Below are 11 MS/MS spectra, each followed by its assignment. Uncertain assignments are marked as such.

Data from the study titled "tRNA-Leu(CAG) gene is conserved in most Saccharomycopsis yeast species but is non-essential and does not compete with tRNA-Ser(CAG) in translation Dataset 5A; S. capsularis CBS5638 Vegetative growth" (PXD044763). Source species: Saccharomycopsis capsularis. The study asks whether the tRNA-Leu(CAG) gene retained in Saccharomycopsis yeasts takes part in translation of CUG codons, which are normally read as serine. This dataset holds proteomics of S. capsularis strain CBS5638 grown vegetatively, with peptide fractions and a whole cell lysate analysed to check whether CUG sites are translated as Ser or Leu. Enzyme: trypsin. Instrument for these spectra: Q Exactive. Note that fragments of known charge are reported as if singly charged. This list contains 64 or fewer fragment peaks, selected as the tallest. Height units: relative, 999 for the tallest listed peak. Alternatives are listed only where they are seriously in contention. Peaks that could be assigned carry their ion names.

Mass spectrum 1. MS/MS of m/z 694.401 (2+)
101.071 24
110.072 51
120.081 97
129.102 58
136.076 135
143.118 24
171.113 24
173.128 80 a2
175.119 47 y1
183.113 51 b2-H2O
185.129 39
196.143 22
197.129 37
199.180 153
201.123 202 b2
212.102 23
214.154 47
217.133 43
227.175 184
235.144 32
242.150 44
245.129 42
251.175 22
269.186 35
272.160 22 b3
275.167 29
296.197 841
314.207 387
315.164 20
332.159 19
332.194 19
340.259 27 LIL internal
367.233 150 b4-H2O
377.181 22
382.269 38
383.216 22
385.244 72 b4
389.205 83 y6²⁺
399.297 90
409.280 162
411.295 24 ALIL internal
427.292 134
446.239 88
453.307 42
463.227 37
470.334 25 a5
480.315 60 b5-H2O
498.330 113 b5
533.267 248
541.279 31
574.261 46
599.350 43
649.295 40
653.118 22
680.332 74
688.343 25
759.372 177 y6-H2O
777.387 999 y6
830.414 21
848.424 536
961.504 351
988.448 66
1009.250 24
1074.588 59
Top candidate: VTALILLESLC(+57.02)R
Match confidence: very weak
Other possibilities: none

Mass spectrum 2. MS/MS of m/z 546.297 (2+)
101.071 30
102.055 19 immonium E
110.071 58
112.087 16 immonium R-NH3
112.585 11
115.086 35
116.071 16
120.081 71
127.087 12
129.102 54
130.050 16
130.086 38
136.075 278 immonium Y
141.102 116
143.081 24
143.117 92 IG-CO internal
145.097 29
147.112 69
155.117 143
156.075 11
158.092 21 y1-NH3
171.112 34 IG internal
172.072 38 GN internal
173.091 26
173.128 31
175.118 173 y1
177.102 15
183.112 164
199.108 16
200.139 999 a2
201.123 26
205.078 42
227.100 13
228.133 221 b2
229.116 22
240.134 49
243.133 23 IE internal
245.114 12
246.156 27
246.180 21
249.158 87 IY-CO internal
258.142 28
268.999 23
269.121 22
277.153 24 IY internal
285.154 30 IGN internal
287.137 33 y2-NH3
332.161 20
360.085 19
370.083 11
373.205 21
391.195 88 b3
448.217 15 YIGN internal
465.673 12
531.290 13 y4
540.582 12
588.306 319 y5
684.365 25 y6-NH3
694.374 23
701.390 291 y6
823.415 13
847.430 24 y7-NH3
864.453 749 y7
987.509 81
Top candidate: NIYIGNIER
Match confidence: strong
Other possibilities: none
Mods: none
Calculated mass: 1090.5771 Da
Intensity explained: 71%
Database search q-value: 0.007
Protein: Mrn1 protein (DASC09_054870, A0AAV5QTA2)

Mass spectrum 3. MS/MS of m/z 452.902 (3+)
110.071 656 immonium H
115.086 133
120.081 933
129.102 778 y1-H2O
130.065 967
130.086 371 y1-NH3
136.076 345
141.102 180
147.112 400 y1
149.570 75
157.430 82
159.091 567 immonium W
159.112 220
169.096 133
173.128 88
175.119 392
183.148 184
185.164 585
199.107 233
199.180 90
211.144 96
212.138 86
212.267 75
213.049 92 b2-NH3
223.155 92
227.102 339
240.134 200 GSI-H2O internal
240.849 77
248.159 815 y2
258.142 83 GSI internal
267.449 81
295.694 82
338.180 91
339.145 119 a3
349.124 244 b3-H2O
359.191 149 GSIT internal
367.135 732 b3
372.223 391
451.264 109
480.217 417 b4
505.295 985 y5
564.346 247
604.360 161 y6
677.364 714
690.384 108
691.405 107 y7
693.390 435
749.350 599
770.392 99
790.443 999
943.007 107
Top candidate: DNHIWSVGSITK
Match confidence: very strong
Other possibilities: none
Mods: none
Calculated mass: 1355.6834 Da
Intensity explained: 42%
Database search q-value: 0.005
Protein: Nicotinate-nucleotide pyrophosphorylase [carboxylating] (DASC09_021820, A0AAV5QJ84)

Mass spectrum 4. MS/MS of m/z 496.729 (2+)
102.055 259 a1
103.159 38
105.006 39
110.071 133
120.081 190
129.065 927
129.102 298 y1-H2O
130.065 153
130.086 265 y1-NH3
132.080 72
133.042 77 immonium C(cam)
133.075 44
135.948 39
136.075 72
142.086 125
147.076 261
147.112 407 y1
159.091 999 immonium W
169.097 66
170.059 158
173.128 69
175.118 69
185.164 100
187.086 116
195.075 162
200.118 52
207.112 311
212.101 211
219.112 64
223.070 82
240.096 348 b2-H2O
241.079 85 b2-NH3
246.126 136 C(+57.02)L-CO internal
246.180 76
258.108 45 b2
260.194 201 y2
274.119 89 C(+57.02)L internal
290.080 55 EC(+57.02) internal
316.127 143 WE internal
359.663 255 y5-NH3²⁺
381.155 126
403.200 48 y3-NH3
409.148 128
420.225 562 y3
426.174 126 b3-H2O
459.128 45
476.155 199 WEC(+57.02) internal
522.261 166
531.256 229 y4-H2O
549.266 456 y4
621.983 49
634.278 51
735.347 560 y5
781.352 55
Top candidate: EQWEC(+57.02)LK
Match confidence: strong
Other possibilities: none
Mods: carbamidomethylation on C5
Calculated mass: 991.4433 Da
Intensity explained: 58%
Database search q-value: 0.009
Protein: Methylsterol monooxygenase (DASC09_033290, A0AAV5QMX2)

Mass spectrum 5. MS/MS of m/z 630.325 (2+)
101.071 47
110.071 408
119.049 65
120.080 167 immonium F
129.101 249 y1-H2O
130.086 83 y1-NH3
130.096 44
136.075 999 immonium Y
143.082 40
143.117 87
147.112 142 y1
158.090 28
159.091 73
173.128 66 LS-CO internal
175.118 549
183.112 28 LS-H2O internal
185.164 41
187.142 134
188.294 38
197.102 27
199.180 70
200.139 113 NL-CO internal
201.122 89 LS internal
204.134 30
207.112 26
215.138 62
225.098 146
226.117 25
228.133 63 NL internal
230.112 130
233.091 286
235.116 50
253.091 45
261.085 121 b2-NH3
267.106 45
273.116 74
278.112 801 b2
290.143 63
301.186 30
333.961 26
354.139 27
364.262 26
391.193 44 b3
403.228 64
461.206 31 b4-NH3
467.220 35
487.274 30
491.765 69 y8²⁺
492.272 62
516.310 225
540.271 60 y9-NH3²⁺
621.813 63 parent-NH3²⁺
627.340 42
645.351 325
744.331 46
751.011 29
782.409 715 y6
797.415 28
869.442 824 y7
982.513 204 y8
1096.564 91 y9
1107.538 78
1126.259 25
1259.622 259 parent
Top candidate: YNLSVM(+15.99)LFEK
Match confidence: weak
Other possibilities: none

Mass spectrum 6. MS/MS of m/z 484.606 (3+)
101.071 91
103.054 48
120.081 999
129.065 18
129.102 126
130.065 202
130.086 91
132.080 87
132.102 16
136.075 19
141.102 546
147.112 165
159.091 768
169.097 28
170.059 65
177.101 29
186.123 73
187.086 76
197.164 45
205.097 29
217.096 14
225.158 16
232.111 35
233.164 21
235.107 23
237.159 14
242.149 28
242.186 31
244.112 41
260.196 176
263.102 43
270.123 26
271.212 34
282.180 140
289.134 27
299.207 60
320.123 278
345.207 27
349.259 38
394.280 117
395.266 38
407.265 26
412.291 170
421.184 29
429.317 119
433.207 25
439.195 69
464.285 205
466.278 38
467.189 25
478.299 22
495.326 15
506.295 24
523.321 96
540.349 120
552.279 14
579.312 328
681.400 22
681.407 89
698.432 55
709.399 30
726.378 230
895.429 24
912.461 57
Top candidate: no confident match

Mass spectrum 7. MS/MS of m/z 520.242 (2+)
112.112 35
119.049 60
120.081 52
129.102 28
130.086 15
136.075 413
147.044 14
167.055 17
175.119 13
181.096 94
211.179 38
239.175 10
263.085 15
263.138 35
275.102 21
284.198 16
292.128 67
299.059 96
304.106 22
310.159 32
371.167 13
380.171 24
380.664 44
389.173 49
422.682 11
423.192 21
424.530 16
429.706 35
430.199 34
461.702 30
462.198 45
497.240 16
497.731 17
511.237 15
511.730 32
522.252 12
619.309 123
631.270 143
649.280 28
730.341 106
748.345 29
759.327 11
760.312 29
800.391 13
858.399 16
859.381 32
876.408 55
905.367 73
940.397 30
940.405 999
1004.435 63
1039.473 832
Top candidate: no confident match

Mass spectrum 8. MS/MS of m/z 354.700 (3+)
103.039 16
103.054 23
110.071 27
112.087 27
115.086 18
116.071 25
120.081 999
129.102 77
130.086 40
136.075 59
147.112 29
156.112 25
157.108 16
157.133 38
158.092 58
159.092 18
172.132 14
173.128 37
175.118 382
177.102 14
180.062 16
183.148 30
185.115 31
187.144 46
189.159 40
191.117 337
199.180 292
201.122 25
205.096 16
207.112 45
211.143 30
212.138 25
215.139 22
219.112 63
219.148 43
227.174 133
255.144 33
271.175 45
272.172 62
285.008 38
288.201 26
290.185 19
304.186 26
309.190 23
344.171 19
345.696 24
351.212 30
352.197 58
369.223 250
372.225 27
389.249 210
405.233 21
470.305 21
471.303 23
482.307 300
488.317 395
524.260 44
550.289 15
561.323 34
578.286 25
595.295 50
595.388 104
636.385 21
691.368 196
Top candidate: not identified

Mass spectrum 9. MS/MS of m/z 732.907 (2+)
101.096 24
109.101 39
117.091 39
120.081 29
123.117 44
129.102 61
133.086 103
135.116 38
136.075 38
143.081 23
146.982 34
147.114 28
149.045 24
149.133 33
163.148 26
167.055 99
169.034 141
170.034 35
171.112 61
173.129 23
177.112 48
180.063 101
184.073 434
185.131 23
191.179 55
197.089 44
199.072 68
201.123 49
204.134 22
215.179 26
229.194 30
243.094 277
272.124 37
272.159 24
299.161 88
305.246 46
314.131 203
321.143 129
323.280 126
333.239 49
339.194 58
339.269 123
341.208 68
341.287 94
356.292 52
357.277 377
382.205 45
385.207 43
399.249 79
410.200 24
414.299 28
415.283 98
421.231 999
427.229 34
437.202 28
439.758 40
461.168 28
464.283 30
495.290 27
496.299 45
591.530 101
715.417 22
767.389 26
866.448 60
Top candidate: no reliable match

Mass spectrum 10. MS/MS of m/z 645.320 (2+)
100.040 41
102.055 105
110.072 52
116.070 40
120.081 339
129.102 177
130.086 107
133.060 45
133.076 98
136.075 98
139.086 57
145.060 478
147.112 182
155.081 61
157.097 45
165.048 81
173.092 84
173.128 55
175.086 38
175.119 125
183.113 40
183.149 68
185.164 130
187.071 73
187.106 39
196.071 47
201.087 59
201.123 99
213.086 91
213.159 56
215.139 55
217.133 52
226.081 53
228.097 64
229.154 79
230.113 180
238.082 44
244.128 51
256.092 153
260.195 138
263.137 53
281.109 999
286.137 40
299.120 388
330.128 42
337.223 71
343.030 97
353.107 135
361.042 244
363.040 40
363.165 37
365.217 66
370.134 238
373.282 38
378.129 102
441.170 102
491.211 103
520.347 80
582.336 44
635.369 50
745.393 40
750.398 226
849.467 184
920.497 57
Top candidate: not identified

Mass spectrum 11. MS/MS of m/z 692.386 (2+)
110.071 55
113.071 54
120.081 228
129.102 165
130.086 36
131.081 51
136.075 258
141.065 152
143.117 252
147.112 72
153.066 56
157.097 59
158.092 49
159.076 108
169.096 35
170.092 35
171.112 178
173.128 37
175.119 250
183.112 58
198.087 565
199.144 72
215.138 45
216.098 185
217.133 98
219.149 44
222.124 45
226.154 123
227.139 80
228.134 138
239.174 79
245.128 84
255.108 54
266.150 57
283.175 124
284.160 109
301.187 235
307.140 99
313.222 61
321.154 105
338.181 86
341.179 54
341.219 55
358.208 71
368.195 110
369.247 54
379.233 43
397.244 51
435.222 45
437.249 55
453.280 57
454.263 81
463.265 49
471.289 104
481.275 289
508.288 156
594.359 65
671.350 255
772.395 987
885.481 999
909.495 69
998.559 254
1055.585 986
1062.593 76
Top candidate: not identified